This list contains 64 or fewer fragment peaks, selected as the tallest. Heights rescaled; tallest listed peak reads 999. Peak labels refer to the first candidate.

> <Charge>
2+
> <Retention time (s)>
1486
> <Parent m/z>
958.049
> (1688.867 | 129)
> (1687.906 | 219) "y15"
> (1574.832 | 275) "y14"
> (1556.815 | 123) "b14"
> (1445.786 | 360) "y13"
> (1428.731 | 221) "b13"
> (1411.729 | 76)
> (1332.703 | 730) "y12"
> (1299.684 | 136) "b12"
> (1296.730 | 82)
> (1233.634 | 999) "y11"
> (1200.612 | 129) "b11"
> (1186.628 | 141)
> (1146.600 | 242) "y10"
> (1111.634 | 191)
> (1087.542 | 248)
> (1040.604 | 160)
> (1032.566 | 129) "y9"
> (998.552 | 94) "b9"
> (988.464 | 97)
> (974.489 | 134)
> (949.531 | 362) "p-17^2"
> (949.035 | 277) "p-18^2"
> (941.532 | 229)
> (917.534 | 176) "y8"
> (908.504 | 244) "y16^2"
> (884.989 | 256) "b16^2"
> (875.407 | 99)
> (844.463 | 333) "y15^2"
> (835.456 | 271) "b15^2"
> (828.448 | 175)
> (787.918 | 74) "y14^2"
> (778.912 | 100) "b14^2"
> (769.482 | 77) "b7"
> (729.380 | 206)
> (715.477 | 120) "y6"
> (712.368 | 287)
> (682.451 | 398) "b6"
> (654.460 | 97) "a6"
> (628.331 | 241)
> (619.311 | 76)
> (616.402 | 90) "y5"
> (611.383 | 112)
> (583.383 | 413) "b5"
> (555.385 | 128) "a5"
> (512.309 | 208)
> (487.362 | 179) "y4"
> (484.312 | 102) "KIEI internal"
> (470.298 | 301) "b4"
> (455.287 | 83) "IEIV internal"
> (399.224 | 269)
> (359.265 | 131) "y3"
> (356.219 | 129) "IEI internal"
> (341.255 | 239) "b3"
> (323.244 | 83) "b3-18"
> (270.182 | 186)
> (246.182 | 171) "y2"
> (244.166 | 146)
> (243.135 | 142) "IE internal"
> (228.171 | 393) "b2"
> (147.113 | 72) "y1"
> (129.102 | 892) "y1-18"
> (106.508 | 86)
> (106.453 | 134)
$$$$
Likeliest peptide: VKIEIVSNDSDVEKIVK
Reliability: almost certain, 99%
Formula: C84H147N21O29
Monoisotopic mass: 1914.0674 Da
Share of listed intensity explained: 73%
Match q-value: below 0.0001
Species: Methanococcus maripaludis
Measured neutral mass: 1914.083 Da
Likely co-fragmented peptide: VKFEDNAAVIVTPEGTPK (2+, m/z 958.01): y2 (244.166), b5 (619.311), y6 (628.331), y7 (729.380), y8 (828.448), y9 (941.532), b9 (974.489), y10 (1040.604), y11 (1111.634)

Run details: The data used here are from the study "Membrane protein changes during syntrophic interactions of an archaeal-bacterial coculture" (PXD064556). Species in the dataset: Nitratidesulfovibrio vulgaris str. Hildenborough and Methanococcus maripaludis S2. Peptides were generated by digestion with trypsin. Instrument = Orbitrap Exploris 480; fragmentation = HCD.